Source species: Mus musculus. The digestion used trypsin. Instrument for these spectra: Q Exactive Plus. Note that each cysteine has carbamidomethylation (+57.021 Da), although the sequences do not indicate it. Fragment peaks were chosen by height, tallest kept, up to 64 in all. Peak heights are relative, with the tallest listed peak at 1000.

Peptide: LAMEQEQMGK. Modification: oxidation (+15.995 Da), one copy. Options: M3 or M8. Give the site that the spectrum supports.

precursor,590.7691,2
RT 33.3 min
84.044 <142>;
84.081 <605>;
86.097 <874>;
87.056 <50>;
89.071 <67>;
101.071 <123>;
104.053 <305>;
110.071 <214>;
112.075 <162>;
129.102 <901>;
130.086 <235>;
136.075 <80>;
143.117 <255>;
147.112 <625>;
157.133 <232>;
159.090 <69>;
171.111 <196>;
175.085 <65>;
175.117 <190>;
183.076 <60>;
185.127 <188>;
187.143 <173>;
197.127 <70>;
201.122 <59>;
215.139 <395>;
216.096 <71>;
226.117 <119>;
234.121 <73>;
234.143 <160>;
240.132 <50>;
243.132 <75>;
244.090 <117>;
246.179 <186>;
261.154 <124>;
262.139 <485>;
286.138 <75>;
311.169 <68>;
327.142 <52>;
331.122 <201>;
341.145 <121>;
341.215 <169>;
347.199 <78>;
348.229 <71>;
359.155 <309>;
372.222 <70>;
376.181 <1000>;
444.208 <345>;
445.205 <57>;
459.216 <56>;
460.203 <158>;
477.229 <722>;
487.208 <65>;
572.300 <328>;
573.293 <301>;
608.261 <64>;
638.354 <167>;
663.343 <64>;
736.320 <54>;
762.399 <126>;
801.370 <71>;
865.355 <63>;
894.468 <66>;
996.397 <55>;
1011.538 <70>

The location is M8: LAMEQEQM[+15.9949]GK. The modification must be on M8, not on M3, to fit b4 at 445.205, y5 at 608.261 and y7 at 865.355.

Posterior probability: 99%
What each peak is: 147.112: y1; 608.261: y5; 736.320: y6; 865.355: y7; 996.397: y8; 185.127: b2; 445.205: b4; 129.102: y1-H2O; 130.086: y1-NH3; 157.133: a2; 84.044: E-H2O immonium; 84.081: K-NH3 immonium; 86.097: L/I immonium; 101.071: Q immonium; 104.053: M immonium